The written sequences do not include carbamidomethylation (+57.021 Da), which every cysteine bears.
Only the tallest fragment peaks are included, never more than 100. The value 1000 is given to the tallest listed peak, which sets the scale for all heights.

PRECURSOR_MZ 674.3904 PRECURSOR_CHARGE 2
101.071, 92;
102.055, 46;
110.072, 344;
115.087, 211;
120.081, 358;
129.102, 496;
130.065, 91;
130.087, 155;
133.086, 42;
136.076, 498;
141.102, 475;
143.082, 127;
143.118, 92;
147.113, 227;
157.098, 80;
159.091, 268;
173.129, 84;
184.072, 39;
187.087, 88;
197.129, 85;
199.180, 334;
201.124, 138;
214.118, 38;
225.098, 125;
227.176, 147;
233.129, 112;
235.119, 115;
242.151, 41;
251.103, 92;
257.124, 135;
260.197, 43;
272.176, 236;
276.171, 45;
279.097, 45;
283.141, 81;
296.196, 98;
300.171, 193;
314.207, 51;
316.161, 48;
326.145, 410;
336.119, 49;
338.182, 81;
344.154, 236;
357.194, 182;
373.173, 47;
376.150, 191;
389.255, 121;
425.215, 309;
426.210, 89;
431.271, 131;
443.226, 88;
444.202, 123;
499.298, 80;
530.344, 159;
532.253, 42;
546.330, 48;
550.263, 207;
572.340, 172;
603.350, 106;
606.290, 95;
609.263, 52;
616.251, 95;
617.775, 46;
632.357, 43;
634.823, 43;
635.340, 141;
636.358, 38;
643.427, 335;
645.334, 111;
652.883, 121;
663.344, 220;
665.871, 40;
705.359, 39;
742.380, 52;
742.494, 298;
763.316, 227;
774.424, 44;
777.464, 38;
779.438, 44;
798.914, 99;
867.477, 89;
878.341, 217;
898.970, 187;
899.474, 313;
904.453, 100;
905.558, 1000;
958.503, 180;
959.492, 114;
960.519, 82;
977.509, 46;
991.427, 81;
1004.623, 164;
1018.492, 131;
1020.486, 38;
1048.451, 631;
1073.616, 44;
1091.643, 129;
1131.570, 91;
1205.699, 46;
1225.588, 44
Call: [+43.0058]-VNSVYVLVRQK (99%)
Modifications: carbamylation on the N-terminus
Mass error: -0.6 ppm
Share of listed intensity explained: 38%
Species: Homo sapiens
Residues the ladder does not order: none
Explained peaks:
  101.07 immonium Q
  115.09 a1
  129.10 y1-H2O
  130.09 y1-NH3
  136.08 immonium Y
  143.08 b1
  147.11 y1
  257.12 b2
  316.16 a3
  326.15 b3-H2O
  344.15 b3
  425.22 b4-H2O
  431.27 y3
  443.23 b4
  530.34 y4
  546.33 y9²⁺
  603.35 y10²⁺
  606.29 b5
  643.43 y5
  665.87 prec-NH3²⁺
  705.36 b6
  742.49 y6
  905.56 y7
  1004.62 y8
  1073.62 b9
  1091.64 y9
  1205.70 y10
Probably co-isolated: ILSILSQHINSNMPQSLK/3 at m/z 675.04, with b2 227.18, y2 260.20, b3 314.21, y5 572.34, y8 904.45, y9 1018.49

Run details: Sample origin: Homo sapiens. Experimental condition: strain: U2OS; treatment: untreated; time: 0 h; extract: His10-SUMO-2 conjugate purification (denaturing). The peptides come from proteins digested with trypsin. Note that fragmentation was by HCD.